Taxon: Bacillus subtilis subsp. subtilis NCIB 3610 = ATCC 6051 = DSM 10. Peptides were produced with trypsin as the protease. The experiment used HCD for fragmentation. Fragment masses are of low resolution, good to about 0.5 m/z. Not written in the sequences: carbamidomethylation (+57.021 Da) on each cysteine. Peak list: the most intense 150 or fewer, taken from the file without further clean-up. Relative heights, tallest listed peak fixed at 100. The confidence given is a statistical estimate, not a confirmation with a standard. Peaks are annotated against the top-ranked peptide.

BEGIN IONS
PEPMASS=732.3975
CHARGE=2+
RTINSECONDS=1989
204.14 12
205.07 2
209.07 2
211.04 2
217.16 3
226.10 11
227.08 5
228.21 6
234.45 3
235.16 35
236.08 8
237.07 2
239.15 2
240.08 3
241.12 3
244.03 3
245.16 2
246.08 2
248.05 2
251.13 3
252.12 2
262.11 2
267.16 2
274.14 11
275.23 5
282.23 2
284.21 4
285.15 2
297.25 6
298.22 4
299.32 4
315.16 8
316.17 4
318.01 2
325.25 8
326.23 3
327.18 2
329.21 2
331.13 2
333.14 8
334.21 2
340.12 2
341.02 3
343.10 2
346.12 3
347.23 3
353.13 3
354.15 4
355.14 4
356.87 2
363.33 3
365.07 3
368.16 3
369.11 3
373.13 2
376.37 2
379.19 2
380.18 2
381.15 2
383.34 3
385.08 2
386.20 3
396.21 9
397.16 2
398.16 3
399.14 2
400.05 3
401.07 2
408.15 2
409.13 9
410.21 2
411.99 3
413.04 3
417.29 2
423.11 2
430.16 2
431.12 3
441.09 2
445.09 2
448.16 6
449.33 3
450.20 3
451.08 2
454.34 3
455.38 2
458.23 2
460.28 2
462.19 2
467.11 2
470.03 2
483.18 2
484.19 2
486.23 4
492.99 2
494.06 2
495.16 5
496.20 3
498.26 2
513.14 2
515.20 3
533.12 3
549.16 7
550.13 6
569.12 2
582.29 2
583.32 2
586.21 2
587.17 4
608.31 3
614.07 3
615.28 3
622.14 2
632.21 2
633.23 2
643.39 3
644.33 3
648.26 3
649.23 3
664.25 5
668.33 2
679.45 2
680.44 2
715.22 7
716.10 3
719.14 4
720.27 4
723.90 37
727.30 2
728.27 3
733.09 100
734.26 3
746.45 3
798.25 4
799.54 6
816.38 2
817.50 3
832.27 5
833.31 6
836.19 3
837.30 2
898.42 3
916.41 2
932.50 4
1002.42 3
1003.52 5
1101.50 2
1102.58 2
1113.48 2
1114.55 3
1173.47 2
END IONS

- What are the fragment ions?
  * 204.14 = y2
* 217.16 = b2-18
* 235.16 = b2
* 274.14 = b3-18
* 315.16 = y3-18
* 333.14 = y3
* 430.16 = y4-18
* 431.12 = y4-17
* 448.16 = y4
* 462.19 = b5
* 515.20 = b6-18
* 533.12 = b6
* 549.16 = y5
* 648.26 = y6
* 816.38 = b9
* 832.27 = y8
* 1002.42 = y10
* 1101.50 = y11

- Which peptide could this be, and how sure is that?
  HPGAVAVLAVTDEGK [0.99]

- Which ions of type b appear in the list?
  b2, b5, b6 and b9.

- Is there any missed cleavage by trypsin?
  Missed cleavages: none.